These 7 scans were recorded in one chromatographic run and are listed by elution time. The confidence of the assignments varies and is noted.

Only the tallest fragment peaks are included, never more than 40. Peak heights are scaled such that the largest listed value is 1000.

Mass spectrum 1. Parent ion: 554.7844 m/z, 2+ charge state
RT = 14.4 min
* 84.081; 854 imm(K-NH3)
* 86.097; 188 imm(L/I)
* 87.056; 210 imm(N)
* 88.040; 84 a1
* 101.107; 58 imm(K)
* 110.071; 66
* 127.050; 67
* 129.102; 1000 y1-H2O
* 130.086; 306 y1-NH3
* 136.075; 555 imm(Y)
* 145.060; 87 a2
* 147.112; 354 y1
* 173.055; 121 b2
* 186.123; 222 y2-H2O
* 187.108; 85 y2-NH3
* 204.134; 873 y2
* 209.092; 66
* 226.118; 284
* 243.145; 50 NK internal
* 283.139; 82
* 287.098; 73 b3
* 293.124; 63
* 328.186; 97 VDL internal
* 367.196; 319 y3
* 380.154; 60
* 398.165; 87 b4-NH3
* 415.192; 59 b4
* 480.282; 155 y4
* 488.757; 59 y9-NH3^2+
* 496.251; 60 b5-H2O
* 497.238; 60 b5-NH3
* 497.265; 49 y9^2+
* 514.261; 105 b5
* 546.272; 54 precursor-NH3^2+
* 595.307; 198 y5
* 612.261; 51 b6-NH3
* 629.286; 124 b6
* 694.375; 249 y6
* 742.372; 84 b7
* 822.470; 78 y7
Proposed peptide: DGNKVDLYGK
Estimated confidence: near certain
Elemental formula: C48H77N13O17; Precursor error: -1.6 ppm; Explained intensity: 91%; Backbone bonds with an ion: 9 of 9; Measured neutral mass: 1107.554 Da

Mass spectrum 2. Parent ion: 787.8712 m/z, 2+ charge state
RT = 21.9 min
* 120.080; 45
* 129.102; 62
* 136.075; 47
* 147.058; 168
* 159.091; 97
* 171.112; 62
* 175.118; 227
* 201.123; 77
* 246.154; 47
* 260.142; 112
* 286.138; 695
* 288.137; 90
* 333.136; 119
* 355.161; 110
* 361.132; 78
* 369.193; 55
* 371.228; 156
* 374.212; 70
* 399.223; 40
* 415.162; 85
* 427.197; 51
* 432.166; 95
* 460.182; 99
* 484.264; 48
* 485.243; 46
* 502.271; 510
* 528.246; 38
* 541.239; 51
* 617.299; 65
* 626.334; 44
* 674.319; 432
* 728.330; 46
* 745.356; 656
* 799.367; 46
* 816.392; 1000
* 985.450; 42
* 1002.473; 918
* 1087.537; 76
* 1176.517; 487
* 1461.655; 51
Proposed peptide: unknown
Measured neutral mass: 1573.728 Da

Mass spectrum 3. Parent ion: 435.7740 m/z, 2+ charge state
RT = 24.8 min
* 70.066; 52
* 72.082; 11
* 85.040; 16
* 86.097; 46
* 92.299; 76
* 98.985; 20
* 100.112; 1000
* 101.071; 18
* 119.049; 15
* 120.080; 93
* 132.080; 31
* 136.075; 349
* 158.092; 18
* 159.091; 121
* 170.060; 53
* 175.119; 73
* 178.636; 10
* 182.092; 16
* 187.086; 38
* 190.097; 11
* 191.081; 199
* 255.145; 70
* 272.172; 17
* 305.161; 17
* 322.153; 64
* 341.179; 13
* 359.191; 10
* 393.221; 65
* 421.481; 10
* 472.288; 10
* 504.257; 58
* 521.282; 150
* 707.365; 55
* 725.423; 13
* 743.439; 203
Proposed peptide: no confident match
Measured neutral mass: 869.533 Da

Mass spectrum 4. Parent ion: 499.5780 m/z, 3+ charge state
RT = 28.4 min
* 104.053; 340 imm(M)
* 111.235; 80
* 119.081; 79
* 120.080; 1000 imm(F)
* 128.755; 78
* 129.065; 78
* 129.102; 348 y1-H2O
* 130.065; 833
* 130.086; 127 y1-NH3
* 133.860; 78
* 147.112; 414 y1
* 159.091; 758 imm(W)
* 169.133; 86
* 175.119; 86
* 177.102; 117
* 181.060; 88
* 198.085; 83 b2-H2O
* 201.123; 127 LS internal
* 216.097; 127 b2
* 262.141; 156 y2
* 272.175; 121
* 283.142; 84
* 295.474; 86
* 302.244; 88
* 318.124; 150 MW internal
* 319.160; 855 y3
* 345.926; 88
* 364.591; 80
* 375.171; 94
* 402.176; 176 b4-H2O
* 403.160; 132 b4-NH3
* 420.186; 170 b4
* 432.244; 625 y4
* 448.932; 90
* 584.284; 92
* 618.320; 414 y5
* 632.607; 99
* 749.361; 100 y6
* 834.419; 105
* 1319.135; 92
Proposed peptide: QSGFLSQMWIGDK
Estimated confidence: near certain
Elemental formula: C67H101N17O20S; Precursor error: -0.5 ppm; Explained intensity: 69%; Backbone bonds with an ion: 8 of 12; Measured neutral mass: 1495.712 Da

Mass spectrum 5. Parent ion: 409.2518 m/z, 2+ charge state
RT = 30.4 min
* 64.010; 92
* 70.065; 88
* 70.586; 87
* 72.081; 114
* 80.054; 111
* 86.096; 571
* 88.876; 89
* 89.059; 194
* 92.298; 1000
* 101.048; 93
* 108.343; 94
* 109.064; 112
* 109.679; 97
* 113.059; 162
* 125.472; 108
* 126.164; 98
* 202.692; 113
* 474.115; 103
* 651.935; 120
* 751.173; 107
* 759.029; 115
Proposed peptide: unassigned
Measured neutral mass: 816.489 Da

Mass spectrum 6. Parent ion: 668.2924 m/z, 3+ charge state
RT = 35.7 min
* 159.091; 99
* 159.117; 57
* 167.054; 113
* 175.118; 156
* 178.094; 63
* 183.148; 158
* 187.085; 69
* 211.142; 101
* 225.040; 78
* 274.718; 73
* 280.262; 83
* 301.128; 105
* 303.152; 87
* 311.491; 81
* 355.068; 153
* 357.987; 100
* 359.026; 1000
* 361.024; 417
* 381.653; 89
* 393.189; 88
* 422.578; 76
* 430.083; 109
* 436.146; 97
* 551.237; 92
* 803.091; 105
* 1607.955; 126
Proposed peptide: no reliable match
Measured neutral mass: 2001.855 Da

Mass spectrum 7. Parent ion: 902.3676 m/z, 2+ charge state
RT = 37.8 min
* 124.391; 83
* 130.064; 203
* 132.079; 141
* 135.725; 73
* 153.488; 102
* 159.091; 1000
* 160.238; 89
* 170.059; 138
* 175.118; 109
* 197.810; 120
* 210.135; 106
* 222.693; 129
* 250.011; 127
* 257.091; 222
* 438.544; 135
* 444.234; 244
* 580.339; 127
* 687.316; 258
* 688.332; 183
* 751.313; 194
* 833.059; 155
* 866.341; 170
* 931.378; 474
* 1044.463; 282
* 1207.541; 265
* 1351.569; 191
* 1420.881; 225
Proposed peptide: no reliable match
Measured neutral mass: 1802.721 Da

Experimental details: The enzyme used for digestion was trypsin. Precursors were fragmented using HCD.